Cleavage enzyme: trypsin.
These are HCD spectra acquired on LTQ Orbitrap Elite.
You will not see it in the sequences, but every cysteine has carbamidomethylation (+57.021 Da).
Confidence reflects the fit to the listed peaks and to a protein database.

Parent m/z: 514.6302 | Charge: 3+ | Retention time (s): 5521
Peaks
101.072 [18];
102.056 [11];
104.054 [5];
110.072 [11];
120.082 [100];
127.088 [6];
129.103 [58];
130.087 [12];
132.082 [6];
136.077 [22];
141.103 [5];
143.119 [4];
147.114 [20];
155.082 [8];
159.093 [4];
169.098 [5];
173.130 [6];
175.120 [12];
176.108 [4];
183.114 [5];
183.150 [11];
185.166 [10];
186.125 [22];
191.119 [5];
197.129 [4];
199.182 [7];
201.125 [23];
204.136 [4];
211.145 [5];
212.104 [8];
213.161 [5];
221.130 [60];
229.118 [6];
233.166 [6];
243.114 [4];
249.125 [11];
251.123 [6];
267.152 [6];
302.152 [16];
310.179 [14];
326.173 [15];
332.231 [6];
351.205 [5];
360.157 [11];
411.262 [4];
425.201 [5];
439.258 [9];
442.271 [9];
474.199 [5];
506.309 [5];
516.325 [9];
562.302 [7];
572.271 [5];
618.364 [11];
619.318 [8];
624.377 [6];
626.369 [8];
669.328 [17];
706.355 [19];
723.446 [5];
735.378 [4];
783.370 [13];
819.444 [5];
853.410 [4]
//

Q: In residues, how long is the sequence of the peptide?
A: Length: 15 residues.

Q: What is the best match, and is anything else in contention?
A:
1) GKPIDLVISGPNFGK, almost certain, 99%

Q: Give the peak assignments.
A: {"imm(F)": 120.08, "y1-H2O": 129.10, "b2": 186.13, "y1": 147.11, "y7": 706.36, "internal-PID": 326.17, "y1-NH3": 130.09, "internal-PIDL": 439.26, "y6": 619.32, "y5": 562.30, "b6": 624.38, "b2-NH3": 169.10, "b7": 723.45, "y3": 351.21, "y8": 819.44, "y2": 204.14, "y3^2": 176.11}